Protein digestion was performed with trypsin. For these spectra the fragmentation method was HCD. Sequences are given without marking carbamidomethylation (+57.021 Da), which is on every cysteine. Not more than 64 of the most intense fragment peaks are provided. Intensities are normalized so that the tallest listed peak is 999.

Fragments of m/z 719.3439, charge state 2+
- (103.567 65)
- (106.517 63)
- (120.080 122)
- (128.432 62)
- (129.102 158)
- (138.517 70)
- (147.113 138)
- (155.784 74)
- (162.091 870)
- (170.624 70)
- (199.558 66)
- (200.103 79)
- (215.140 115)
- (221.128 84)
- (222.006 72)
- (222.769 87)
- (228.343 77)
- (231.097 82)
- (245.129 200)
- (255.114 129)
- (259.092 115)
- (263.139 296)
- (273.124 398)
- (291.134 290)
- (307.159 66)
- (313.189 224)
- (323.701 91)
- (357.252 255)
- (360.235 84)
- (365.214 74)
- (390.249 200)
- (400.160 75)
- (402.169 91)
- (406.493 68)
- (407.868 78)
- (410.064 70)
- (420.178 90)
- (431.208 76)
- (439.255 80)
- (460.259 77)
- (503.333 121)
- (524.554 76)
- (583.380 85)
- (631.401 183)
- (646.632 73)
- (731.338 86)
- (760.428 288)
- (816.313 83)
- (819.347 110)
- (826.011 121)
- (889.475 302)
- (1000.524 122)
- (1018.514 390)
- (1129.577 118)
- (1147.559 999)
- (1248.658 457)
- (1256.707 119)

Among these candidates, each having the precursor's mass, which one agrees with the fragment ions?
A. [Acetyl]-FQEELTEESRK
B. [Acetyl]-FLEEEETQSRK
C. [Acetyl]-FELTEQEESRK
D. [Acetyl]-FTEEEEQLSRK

D - [Acetyl]-FTEEEEQLSRK. Matched b and y ion counts: 2 for A, 3 for B, 2 for C and 10 for D.

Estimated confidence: 99%
Peak annotations: 1147.559 [y9], 162.091 [a1], 273.124 [b2-H2O], 1018.514 [y8], 889.475 [y7], 263.139 [a2], 291.134 [b2], 760.428 [y6], 390.249 [y3], 631.401 [y5], 129.102 [y1-H2O], 147.113 [y1], 120.080 [immonium F], 1000.524 [y8-H2O], 503.333 [y4], 259.092 [EE internal], 402.169 [b3-H2O], 420.178 [b3], 231.097 [TE internal]